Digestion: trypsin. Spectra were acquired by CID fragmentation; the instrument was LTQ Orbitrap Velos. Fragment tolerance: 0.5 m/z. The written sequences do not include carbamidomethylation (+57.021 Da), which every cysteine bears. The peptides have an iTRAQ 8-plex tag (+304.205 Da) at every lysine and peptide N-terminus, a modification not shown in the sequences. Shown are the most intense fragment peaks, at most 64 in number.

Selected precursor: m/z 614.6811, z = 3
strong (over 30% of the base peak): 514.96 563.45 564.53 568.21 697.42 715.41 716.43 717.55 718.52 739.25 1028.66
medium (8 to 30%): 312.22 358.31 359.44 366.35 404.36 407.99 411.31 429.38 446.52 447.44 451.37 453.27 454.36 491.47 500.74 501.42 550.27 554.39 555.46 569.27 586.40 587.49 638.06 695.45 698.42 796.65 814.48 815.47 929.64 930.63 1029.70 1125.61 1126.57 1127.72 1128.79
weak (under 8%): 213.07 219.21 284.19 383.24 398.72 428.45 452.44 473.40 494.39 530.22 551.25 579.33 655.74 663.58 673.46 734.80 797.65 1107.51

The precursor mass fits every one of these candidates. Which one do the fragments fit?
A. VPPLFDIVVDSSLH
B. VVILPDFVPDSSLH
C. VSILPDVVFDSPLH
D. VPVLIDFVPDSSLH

C, VSILPDVVFDSPLH.

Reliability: 99%
Labelled peaks:
358.31: y6++
366.35: y3+
404.36: b1+
407.99: y7++ or b5++
453.27: y4+
454.36: y4+ M+1
473.40: b2-H2O+
491.47: b2+
514.96: y9++ or b7++
550.27: y5-H2O+
551.25: y5-H2O+ M+1
554.39: y10-H2O++
563.45: y10++
564.53: b8++
568.21: y5+
569.27: y5+ M+1
586.40: b3-H2O+
587.49: b3-H2O+ M+1
638.06: b9++
695.45: b10++
697.42: y6-H2O+
698.42: y6-H2O+ M+1
715.41: y6+
716.43: y6+ M+1
717.55: b4+
718.52: b4+ M+1
739.25: b11++
796.65: b5-H2O+
797.65: b5-H2O+ M+1
814.48: y7+
815.47: y7+ M+1
929.64: b6+
930.63: b6+ M+1
1028.66: b7+ or y9+
1125.61: y10+
1126.57: y10+ M+1